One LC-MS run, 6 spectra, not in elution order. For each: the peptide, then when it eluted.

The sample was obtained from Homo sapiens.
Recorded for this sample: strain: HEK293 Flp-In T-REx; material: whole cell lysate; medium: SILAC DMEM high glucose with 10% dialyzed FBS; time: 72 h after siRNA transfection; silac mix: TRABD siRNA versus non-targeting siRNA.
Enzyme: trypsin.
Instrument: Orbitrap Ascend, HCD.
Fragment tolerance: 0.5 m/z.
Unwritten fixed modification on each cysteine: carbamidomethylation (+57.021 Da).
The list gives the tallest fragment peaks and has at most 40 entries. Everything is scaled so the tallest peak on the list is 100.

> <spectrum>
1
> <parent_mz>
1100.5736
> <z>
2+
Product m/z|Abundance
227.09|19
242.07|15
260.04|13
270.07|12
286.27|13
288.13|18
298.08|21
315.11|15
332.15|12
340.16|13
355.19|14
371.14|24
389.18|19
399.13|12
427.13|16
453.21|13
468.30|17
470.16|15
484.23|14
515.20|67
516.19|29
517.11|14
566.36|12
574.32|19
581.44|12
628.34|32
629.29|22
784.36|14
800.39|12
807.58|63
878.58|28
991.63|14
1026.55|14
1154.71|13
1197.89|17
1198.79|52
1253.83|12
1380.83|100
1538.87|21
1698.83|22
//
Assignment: TWTLCGTPEYLAPEIILSK[Label:13C(6)15N(2)] - 99%
Fragment matches: 242.07 [y2] | 260.04 [a2] | 270.07 [b2-H2O] | 288.13 [b2] | 355.19 [y3] | 371.14 [b3-H2O] | 389.18 [b3] | 468.30 [y4] | 484.23 [b4-H2O] | 581.44 [y5] | 807.58 [y7] | 878.58 [y8] | 991.63 [y9] | 1154.71 [y10] | 1380.83 [y12] | 1538.87 [y14] | 1698.83 [y15]
Retention time: 69.4 min

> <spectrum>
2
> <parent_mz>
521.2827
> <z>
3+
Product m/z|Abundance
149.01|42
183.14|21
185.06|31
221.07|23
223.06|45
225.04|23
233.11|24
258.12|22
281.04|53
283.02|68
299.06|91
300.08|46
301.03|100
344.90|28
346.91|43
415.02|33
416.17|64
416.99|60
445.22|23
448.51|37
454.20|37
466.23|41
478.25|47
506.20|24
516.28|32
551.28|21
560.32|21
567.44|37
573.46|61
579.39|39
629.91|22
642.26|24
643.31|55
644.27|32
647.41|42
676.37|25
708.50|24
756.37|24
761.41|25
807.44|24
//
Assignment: APVEHVVADAGAFLR[Label:13C(6)15N(4)] - 98%
Fragment matches: 185.06 [y1] | 416.17 [y8²⁺] | 445.22 [y3] | 516.28 [y4] | 573.46 [y5]
Retention time: 57.3 min

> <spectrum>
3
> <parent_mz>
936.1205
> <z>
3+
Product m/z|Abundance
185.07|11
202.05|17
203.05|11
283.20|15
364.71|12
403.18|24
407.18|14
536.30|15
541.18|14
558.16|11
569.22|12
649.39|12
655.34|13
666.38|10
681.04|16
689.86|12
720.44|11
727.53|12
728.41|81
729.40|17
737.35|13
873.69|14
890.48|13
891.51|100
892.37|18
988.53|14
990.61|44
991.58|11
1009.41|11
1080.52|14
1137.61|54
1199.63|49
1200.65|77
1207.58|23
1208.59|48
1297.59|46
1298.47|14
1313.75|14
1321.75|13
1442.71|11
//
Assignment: YFAGNLASGGAAGATSLCFVYPLDFAR[Label:13C(6)15N(4)] - 99%
Fragment matches: 185.07 [y1] | 202.05 [y3²⁺] | 283.20 [a2] | 364.71 [y6²⁺] | 403.18 [y3] | 536.30 [b5-NH3] | 569.22 [b13²⁺ or y9²⁺] | 649.39 [y10²⁺ or b6-NH3] | 655.34 [b15²⁺] | 666.38 [b6] | 689.86 [b16-H2O²⁺] | 720.44 [b7-NH3] | 728.41 [y6] | 729.40 [y6 M+1] | 737.35 [b7] | 890.48 [y16-H2O²⁺] | 891.51 [y7] | 892.37 [y7 M+1] | 990.61 [y8] | 991.58 [y8 M+1] | 1009.41 [b11] | 1080.52 [b12] | 1137.61 [y9] | 1208.59 [b14] | 1297.59 [y10] | 1298.47 [y10 M+1]
Retention time: 70.3 min

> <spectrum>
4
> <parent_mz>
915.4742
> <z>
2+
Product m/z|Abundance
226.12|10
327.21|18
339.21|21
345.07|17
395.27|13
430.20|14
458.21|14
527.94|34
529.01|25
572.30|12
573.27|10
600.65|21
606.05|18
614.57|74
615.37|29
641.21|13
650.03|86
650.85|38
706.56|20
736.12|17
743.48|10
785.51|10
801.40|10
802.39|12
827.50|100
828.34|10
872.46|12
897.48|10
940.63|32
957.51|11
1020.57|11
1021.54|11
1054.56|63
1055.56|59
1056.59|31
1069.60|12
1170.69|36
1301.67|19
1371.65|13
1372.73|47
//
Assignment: AASDIAMTELPPTHPIR[Label:13C(6)15N(4)] - 99%
Fragment matches: 327.21 [b4-H2O] | 345.07 [b4] | 395.27 [y3] | 430.20 [a5] | 458.21 [b5] | 743.48 [y13²⁺ or b8-H2O] | 801.40 [y14²⁺] | 827.50 [y7] | 828.34 [y7 M+1] | 872.46 [b9-H2O] | 940.63 [y8] | 1069.60 [y9] | 1170.69 [y10] | 1301.67 [y11] | 1372.73 [y12]
Retention time: 50.6 min

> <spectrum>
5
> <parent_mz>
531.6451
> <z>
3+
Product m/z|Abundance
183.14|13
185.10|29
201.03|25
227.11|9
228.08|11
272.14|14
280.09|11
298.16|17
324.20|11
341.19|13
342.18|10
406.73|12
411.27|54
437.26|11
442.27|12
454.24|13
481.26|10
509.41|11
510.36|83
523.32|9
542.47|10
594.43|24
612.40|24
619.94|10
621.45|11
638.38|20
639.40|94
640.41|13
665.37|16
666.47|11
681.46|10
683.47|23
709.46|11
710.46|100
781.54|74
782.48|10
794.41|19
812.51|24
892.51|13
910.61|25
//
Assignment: QVLLSAAEAAEVILR[Label:13C(6)15N(4)] - 99%
Fragment matches: 185.10 [y1] | 228.08 [b2] | 298.16 [y2] | 324.20 [b3-NH3] | 341.19 [b3] | 406.73 [b8²⁺] | 411.27 [y3] | 437.26 [b4-NH3] | 442.27 [b9²⁺] | 454.24 [b4] | 510.36 [y4] | 523.32 [b5-H2O] | 542.47 [b11²⁺] | 594.43 [b6-H2O] | 612.40 [b6] | 639.40 [y5] | 640.41 [y5 M+1] | 665.37 [b7-H2O] | 683.47 [b7 or y13²⁺] | 710.46 [y6] | 781.54 [y7] | 782.48 [y7 M+1] | 794.41 [b8-H2O] | 812.51 [b8] | 892.51 [y8-H2O] | 910.61 [y8]
Retention time: 69.5 min

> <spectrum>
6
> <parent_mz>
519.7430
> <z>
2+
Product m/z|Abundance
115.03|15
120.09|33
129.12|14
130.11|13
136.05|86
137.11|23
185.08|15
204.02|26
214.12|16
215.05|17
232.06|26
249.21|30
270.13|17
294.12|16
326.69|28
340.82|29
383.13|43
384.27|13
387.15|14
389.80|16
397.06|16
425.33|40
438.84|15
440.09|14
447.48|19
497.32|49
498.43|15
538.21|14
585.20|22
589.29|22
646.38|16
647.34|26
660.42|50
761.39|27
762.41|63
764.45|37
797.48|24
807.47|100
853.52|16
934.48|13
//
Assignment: ACFYNLDK[Label:13C(6)15N(2)] - 99%
Fragment matches: 120.09 [imm(F)] | 136.05 [imm(Y)] | 204.02 [a2] | 214.12 [b2-H2O] | 232.06 [b2] | 249.21 [y4²⁺] | 270.13 [y2] | 383.13 [y3] | 384.27 [y3 M+1] | 497.32 [y4] | 498.43 [y4 M+1] | 660.42 [y5] | 807.47 [y6]
Retention time: 35.1 min